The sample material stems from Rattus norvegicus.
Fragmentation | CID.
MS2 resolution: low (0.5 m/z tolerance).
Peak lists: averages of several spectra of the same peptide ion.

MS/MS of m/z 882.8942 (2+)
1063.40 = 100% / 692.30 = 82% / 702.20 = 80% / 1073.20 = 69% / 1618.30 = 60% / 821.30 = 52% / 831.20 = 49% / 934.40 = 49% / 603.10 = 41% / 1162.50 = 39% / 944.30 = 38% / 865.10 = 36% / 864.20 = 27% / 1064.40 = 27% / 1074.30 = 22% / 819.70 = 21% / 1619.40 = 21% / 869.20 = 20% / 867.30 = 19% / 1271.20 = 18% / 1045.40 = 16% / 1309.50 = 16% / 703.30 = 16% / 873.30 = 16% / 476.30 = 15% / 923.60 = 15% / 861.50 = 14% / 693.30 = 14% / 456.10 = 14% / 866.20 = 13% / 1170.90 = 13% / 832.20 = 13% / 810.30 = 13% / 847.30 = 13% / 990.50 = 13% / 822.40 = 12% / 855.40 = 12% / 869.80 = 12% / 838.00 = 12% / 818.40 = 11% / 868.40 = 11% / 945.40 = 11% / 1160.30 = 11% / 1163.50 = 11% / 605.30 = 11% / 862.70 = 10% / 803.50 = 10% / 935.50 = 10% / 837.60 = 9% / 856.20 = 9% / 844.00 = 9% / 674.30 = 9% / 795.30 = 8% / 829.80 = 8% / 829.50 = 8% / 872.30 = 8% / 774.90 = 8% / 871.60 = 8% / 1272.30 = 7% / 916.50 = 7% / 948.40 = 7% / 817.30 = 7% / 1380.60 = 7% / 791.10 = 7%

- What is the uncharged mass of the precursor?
  1763.774 Da, from (m/z − 1.00728) × 2.

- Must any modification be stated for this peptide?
  Yep: cyclisation to pyroglutamate on Q1.

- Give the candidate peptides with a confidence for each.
  * Q[Gln->pyro-Glu]SGEAFVELESEDDVK (high)

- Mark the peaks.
  476.30 [y4]; 605.30 [y5 +E]; 692.30 [y6 +S]; 821.30 [y7 +E]; 934.40 [y8 +L]; 1063.40 [y9 +E]; 1162.50 [y10 +V]; 1309.50 [y11 +F]; 1380.60 [y12 +A]; 456.10 [b5]; 603.10 [b6 +F]; 702.20 [b7 +V]; 831.20 [b8 +E]; 944.30 [b9 +L]; 1073.20 [b10 +E]; 1160.30 [b11 +S]; 774.90 [y14-H2O++]; 674.30 [a7 or y6-H2O]; 1045.40 [y9-H2O or a10]; 693.30 [y6 iso1]; 703.30 [b7 iso1]; 822.40 [y7 iso1]; 832.20 [b8 iso1]; 935.50 [y8 iso1]; 945.40 [b9 iso1]; 1064.40 [y9 iso1]; 1074.30 [b10 iso1]; 1163.50 [y10 iso1]